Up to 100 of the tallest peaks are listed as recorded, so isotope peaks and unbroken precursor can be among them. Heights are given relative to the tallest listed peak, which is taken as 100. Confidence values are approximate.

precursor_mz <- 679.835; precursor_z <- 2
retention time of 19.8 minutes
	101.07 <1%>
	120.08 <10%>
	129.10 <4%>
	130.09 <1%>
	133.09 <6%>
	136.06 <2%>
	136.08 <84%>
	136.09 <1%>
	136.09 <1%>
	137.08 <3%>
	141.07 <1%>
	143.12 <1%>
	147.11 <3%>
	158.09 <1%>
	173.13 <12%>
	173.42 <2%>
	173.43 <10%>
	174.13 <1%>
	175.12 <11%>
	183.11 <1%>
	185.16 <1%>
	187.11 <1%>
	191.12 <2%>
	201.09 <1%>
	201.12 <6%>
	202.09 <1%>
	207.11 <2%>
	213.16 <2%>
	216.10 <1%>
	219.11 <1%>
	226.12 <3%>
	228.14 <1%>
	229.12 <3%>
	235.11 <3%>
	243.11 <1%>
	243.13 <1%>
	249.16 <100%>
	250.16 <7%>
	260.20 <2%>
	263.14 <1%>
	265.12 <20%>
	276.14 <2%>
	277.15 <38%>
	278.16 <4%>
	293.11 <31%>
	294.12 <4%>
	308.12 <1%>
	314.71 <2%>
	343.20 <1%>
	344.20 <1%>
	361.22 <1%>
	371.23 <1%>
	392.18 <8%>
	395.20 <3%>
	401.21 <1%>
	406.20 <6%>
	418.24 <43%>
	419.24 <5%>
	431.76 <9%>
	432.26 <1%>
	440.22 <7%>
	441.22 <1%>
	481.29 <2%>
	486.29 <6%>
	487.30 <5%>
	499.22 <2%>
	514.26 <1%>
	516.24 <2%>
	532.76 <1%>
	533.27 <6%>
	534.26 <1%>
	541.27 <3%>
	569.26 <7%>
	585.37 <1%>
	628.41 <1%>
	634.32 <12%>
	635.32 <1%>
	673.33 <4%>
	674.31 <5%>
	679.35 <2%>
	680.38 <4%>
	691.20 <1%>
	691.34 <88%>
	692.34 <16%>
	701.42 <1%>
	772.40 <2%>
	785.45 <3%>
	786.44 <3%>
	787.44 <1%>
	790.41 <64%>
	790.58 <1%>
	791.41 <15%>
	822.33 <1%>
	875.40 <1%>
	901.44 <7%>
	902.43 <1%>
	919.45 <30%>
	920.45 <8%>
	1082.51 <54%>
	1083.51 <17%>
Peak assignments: y1 +R at 175.12 | y3 +SV at 361.22 | y4 +G at 418.24 | y5 +D at 533.27 | y6 +T at 634.32 | y7 +G at 691.34 | y8 +V at 790.41 | y9 +E at 919.45 | y10 +Y at 1082.51 | b2 +YI at 277.15 | b3 +Y at 440.22 | b4 +E at 569.26 | y1-NH3 at 158.09 | y4-NH3 at 401.21 | y5-NH3 at 516.24 | y7-H2O at 673.33 | y7-NH3 at 674.31 | y8-H2O at 772.40 | y9-H2O at 901.44 | y9-NH3 at 902.43 | y10-H2O++ at 532.76 | a2 at 249.16 | a4 at 541.27 | internal SV at 187.11 | internal EV-CO at 201.12 | internal EV at 229.12 | internal YE-CO at 265.12 | internal YE at 293.11 | internal YEV at 392.18 | internal IYE at 406.20 | immonium Y at 136.08 | immonium Y isotope at 137.08 | a2 isotope at 250.16 | b2 isotope at 278.16 | internal YE isotope at 294.12 | y4 isotope at 419.24 | b3 isotope at 441.22 | y6 isotope at 635.32 | y7 isotope at 692.34 | y8 isotope at 791.41 | y9 isotope at 920.45 | y10 isotope at 1083.51
ID: YIYEVGTDGSVR (confident)
Modifications: none
Calculated monoisotopic mass: 1357.6514 Da
Intensity explained: 84%
Bonds covered: 9 of 11
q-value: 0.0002
Residues the ladder does not order: Y1-I2, S10-V11

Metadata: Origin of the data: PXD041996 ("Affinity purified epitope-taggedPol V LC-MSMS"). Sampled organism(s): Arabidopsis thaliana. Experimental condition: strain: T87 cell line; material: cultured cells; genotype: stably expressing 3xFLAG-10xHis-NRPE1 and GFP; extract: anti-FLAG affinity purified Pol V complex; medium: JPL3 medium. Peptides were produced with trypsin as the protease. These are HCD spectra acquired on Q Exactive.